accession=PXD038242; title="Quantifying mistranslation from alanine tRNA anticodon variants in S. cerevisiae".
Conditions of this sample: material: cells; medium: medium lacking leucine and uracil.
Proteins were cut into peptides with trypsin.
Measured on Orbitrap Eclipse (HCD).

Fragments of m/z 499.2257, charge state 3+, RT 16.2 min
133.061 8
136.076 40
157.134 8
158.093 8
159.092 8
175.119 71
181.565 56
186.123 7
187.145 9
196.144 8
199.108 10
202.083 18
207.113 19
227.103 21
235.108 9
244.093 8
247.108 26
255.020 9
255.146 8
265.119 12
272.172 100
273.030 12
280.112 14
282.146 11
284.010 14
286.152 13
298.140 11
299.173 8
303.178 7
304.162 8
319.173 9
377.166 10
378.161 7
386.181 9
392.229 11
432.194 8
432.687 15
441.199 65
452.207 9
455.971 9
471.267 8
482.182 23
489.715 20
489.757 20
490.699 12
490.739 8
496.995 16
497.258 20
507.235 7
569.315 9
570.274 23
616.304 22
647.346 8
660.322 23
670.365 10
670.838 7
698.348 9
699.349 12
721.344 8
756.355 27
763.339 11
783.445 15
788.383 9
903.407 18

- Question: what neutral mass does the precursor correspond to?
  1494.655 Da [(m/z − 1.00728) × 3].

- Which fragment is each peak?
  175.119 → y1
303.178 → y2
497.258 → y4
660.322 → y5
788.383 → y6
903.407 → y7
452.207 → y7^2+
158.093 → y1-NH3
286.152 → y2-NH3
386.181 → y6-NH3^2+
265.119 → a2
136.076 → imm Y

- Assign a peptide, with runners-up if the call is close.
  EYSNVDQYGHQR
Match confidence: 0.99
Lower-ranked matches: -